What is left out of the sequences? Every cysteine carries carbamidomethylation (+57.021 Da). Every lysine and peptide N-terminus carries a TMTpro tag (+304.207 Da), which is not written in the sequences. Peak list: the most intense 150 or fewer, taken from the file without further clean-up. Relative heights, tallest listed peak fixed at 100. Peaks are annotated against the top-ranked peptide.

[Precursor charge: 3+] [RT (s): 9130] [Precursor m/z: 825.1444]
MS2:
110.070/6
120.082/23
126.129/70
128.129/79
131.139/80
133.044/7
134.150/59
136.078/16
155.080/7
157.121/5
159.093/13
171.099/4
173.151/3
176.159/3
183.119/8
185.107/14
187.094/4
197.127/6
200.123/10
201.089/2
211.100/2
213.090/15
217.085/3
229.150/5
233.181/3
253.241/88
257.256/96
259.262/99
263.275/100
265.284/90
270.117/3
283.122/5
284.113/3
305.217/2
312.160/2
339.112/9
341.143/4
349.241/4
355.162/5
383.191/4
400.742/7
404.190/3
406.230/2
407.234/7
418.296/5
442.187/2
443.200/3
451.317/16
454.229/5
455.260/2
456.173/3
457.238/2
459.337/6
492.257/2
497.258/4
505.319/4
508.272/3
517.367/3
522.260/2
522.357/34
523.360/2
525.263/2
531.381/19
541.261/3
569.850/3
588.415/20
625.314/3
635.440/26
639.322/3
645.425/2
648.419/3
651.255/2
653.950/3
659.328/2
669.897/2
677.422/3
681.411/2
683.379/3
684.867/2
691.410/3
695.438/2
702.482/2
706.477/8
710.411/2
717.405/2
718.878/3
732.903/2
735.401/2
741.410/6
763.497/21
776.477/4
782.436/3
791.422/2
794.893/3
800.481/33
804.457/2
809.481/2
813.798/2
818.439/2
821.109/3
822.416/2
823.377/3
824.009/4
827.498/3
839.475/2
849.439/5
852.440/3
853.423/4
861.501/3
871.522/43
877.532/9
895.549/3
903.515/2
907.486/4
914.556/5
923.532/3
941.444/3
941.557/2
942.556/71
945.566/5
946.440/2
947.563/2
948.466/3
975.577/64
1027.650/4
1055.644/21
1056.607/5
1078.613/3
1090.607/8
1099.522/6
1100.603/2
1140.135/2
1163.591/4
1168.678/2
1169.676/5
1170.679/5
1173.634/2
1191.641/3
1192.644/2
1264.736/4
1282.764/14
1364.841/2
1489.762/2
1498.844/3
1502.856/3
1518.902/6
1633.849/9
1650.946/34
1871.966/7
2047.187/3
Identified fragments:
y1+ 451.317
y2+ 522.357
y3+ 635.440
y4+ 706.477
y5+ 763.497
y7+ 975.577
y8+ 1090.607
y9+ 1191.641
b1+ 418.296
b2+ 531.381
b5+ 800.481
b6+ 871.522
b7+ 942.556
b8+ 1055.644
b9+ 1169.676
b10+ 1282.764
b12+ 1498.844
y6-NH3+ 861.501
y9-H2O+ 1173.634
a7+ 914.556
a8+ 1027.650
internal GPDA 341.143
internal PDAA 355.162
internal LGPD 383.191
internal PDGAL 454.229
internal PDGALA 525.263
reporter 126.129
reporter 128.129
reporter 131.139
reporter 134.150
y2+ isotope 523.360
b9+ isotope 1170.679
y9+ isotope 1192.644
Likeliest peptide: LLGPDAAINLTDPDGALAK
Match probability: 0.99
Modifications: only the fixed ones | Elemental formula: C98[13C]14H187N23[15N]4O34 | Cleavages seen: 15 of 18 | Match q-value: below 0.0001 | Observed mass: 2472.411 Da | Order not fixed by the main ion series: G3-D5, P13-D14

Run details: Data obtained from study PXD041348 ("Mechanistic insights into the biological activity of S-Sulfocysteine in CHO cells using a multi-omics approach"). Sample source (organism): Cricetulus griseus. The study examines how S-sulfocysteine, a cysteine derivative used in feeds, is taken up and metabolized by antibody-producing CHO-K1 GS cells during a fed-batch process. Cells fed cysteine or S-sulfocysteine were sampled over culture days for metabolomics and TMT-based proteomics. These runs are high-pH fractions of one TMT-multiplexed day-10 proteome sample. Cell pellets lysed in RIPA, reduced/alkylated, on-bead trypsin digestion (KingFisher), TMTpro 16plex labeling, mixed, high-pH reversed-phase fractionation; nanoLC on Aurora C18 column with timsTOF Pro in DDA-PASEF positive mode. The sample: run type: fraction series; strain: CHO-K1 GS; material: cells; extract: tryptic peptides, high pH reversed-phase fraction; fraction: fraction 3. Proteolytic enzyme: trypsin. These spectra were measured on timsTOF Pro.